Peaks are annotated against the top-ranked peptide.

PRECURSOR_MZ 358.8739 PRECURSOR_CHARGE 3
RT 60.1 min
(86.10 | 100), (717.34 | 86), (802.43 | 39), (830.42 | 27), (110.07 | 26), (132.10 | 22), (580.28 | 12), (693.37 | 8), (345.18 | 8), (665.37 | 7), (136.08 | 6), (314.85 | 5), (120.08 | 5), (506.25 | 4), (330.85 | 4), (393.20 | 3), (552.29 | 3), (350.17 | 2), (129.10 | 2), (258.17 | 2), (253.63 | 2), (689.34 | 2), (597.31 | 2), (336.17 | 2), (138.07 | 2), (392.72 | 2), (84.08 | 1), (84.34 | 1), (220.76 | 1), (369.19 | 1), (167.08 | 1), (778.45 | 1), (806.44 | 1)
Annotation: 132.10 y1 +L; 506.25 b4; 253.63 b4^2; 717.34 b6 +PN; 830.42 b7 +L; 350.17 b6-H2O^2; 802.43 a7; 369.19 internal-PRD; 580.28 internal-PRDPN; 693.37 internal-PRDPNL; 86.10 immonium L/I; 110.07 immonium H
Candidates, best first:
1) HPRDPNLLL	confident, 99%
PTMs: none
Mass error: +1.6 ppm
Cleavages seen: 4 of 8
From protein: Polycomb protein EED (EED, O75530)
Position in protein: 199-207
Organism: Homo sapiens
Order not fixed by the main ion series: H1-D4, P5-N6

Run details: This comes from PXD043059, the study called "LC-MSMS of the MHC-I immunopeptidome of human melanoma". Taxonomy: Homo sapiens. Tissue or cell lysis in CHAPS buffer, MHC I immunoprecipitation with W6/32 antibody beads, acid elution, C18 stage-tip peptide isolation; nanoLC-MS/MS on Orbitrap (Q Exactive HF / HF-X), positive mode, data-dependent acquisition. Conditions of this sample: extract: MHC class I immunoprecipitated peptides. Protease digestion: not performed.